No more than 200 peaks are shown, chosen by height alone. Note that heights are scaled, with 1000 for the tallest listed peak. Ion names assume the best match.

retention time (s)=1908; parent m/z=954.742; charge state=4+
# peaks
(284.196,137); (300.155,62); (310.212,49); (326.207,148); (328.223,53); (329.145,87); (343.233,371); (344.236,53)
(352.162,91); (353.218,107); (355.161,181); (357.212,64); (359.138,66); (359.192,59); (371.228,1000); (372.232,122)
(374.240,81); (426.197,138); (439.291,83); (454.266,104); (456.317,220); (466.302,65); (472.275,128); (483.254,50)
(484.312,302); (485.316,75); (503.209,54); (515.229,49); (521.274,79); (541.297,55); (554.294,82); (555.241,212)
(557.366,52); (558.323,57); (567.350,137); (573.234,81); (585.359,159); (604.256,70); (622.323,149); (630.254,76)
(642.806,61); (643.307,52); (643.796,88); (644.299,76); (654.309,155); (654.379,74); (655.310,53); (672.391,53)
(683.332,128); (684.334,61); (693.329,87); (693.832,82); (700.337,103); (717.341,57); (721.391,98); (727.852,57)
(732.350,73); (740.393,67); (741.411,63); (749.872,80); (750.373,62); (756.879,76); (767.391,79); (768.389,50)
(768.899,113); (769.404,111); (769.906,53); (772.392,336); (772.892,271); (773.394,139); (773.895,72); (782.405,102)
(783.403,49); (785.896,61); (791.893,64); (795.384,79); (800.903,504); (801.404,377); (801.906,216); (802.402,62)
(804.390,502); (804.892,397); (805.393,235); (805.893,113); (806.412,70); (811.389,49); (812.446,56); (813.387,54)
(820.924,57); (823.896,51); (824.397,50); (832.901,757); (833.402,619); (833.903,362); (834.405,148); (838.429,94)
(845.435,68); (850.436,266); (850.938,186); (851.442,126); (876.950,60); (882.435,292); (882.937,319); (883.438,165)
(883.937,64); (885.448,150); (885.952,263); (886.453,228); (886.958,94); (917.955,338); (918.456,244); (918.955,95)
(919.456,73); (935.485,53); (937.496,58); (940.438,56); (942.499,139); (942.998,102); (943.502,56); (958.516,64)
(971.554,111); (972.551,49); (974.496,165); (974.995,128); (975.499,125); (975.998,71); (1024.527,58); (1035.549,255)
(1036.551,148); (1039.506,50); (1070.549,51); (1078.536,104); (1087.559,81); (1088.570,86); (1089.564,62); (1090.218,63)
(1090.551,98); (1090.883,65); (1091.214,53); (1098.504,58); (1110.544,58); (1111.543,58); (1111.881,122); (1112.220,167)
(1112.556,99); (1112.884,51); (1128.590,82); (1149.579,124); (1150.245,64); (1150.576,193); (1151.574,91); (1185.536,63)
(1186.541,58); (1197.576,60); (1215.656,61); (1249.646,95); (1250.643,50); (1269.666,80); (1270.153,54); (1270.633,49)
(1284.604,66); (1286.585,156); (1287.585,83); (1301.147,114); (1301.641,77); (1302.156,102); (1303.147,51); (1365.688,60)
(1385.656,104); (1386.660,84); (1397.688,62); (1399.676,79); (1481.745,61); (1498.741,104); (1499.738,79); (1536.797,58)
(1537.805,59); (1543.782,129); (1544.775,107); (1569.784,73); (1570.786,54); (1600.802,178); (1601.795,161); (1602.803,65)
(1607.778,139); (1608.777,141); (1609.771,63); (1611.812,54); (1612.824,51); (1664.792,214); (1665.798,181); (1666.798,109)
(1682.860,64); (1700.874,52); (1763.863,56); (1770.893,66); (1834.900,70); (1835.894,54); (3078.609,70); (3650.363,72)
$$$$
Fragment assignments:
y3 +QVK: 374.240
y4 +M(ox): 521.274
y5 +T: 622.323
y6 +V: 721.391
y7 +E: 850.436
y9 +GK: 1035.549
y10 +D: 1150.576
y11 +V: 1249.646
y15: 1607.778
y15(2+): 804.390
y16 +G: 1664.792
y16(2+): 832.901
y17 +V: 1763.863
y17(2+): 882.435
y18 +A: 1834.900
y18(2+): 917.955
y19(2+) +I: 974.496
y25(2+): 1301.147
y32(3+): 1111.543
b4: 371.228
b5 +L: 484.312
b6 +T: 585.359
b7 +S: 672.391
b10 +SAQ: 958.516
b11 +E: 1087.559
b12 +K: 1215.656
b16(2+): 820.924
b17(2+) +E: 885.448
y3-NH3: 357.212
y5-CH4SO: 558.323
y9-CH4SO: 971.554
y15-CH4SO: 1543.782
y15-CH4SO(2+): 772.392
y15-H2O(2+): 795.384
y16-CH4SO: 1600.802
y16-CH4SO(2+): 800.903
y16-H2O(2+): 823.896
y18-CH4SO(2+): 885.952
y19-CH4SO(2+): 942.499
y34-H2O(2+): 1770.893
b4-H2O: 353.218
b5-H2O: 466.302
b6-H2O: 567.350
b7-H2O: 654.379
b8-H2O: 741.411
b9-H2O: 812.446
a4: 343.233
a5: 456.317
a6: 557.366
int(GII): 284.196
int(AEV): 300.155
int(ILT-H2O): 310.212
int(ILT): 328.223
int(AQE): 329.145
int(PQE): 355.161
int(PGGM(ox)): 359.138
int(PQEA): 426.197
int(QEKP): 483.254
int(PQEAE): 555.241
int(PGGM(ox)VD): 573.234
int(PQEAEV): 654.309
a4 M+1: 344.236
b4 M+1: 372.232
b5 M+1: 485.316
int(PQEAEV) M+1: 655.310
y15-CH4SO(2+) M+1: 772.892
y15-CH4SO(2+) M+2: 773.394
y15-CH4SO(2+) M+3: 773.895
y16-CH4SO(2+) M+1: 801.404
y16-CH4SO(2+) M+2: 801.906
y16-CH4SO(2+) M+3: 802.402
y15(2+) M+1: 804.892
y15(2+) M+2: 805.393
y15(2+) M+3: 805.893
y16-H2O(2+) M+1: 824.397
y16(2+) M+1: 833.402
y16(2+) M+2: 833.903
y16(2+) M+3: 834.405
y7 M+1: 851.442
y17(2+) M+1: 882.937
y17(2+) M+2: 883.438
y17(2+) M+3: 883.937
y18-CH4SO(2+) M+1: 886.453
y18-CH4SO(2+) M+2: 886.958
y18(2+) M+1: 918.456
y18(2+) M+2: 918.955
y18(2+) M+3: 919.456
y19-CH4SO(2+) M+1: 942.998
y19-CH4SO(2+) M+2: 943.502
y9-CH4SO M+1: 972.551
y19(2+) M+1: 974.995
y19(2+) M+2: 975.499
y19(2+) M+3: 975.998
y9 M+1: 1036.551
b11 M+1: 1088.570
b11 M+2: 1089.564
y32(3+) M+1: 1111.881
y32(3+) M+2: 1112.220
y32(3+) M+3: 1112.556
y10 M+1: 1151.574
y11 M+1: 1250.643
y25(2+) M+1: 1301.641
y15-CH4SO M+1: 1544.775
y16-CH4SO M+1: 1601.795
y16-CH4SO M+2: 1602.803
y15 M+1: 1608.777
y15 M+2: 1609.771
y16 M+1: 1665.798
y16 M+2: 1666.798
y18 M+1: 1835.894
Best hit: SGIILTSSAQEKPQEAEVIAVGPGGM(ox)VDGKEVTM(ox)QVK, 98%
Calculated monoisotopic mass: 3814.9333 Da
Matched intensity: 72%
Cleavages seen: 22 of 36
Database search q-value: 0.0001
Taxon: Roseburia intestinalis
Precursor neutral mass: 3814.939 Da
Order taken from the database: S1-I4, S8-Q10, P13-A16, P23-M26, G29-K30, Q35-K37

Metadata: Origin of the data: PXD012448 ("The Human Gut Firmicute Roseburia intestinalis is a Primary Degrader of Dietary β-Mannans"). The sample derives from Roseburia intestinalis L1-82. Conditions of this sample: strain: L1-82; genome: PRJNA30005; medium: YCFA with 0.5% glucose; time: mid-exponential phase. Cleaved with trypsin. Spectra were recorded on Q Exactive using HCD fragmentation.